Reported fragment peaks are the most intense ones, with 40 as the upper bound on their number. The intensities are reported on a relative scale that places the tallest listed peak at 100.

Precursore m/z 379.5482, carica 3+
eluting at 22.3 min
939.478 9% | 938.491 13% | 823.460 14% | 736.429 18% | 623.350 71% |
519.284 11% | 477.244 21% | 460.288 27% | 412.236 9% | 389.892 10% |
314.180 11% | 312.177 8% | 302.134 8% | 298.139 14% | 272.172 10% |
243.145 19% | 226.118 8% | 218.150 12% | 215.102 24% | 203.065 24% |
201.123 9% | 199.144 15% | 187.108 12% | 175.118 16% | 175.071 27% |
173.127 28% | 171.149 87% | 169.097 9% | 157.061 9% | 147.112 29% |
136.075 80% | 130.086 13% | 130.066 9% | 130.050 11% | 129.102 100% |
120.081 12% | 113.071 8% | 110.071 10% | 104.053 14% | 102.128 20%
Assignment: VVDSLYNKAK
Posterior probability: 99%
PTMs: none | Chemical formula: C51H85N13O16 | Calculated mass: 1135.6237 Da | Error: -0.8 ppm | Intensity explained: 77% | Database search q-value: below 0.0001 | Protein match: 26S proteasome non-ATPase regulatory subunit 11 (PSMD11, O00231) | Location: 410-419 | Species: Homo sapiens | Observed mass: 1135.623 Da
Ions assigned:
y1-H2O 129.10
y1-NH3 130.09
immonium Y 136.08
y1 147.11
a2 171.15
internal-DS-CO 175.07
internal-VD-CO 187.11
b2 199.14
y2-NH3 201.12
internal-DS 203.07
internal-VD 215.10
y2 218.15
internal-NK 243.15
internal-VDS 302.13
y5(2+) 312.18
internal-NKA 314.18
y7(2+) 412.24
y4 460.29
internal-YNKA 477.24
y9(2+) 519.28
y5 623.35
y6 736.43
y7 823.46
y8 938.49

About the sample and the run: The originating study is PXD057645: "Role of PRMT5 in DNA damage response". The sample under study is from Homo sapiens. Recorded for this sample: treatment: untreated. Enzyme used for proteolysis: trypsin. Recorded with HCD fragmentation (instrument: Orbitrap Exploris 240).